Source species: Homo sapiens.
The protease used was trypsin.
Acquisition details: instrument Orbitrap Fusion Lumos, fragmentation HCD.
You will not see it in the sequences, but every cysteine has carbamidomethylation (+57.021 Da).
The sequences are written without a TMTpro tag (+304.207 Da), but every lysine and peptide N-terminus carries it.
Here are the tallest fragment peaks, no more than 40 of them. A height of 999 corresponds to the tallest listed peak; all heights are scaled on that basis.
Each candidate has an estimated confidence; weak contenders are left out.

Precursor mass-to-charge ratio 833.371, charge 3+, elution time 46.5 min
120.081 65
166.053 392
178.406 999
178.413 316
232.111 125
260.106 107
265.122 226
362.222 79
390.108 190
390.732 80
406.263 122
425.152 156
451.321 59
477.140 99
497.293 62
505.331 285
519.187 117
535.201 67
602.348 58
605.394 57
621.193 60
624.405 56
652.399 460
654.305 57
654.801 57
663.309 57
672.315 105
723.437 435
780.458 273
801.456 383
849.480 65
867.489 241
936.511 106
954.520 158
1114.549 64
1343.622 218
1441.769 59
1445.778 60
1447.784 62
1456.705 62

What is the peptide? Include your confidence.
- TVFAGSSCNDIVCTEQCVM[Oxidation] (99%)

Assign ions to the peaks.
120.081 = imm. F | 166.053 = y1 | 232.111 = internal VC-CO | 260.106 = internal VC | 265.122 = y2 | 390.108 = internal CND | 406.263 = b1 | 425.152 = y3 | 477.140 = internal SCND | 505.331 = b2 | 519.187 = internal CTEQ | 535.201 = y4-H2O | 624.405 = a3 | 652.399 = b3 | 723.437 = b4 | 780.458 = b5 | 849.480 = b6-H2O | 867.489 = b6 | 936.511 = b7-H2O | 954.520 = b7 | 1114.549 = b8 | 1343.622 = b10 | 1456.705 = b11

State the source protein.
Autophagy-related protein 16-1 (ATG16L1, Q676U5), residues 445 to 463.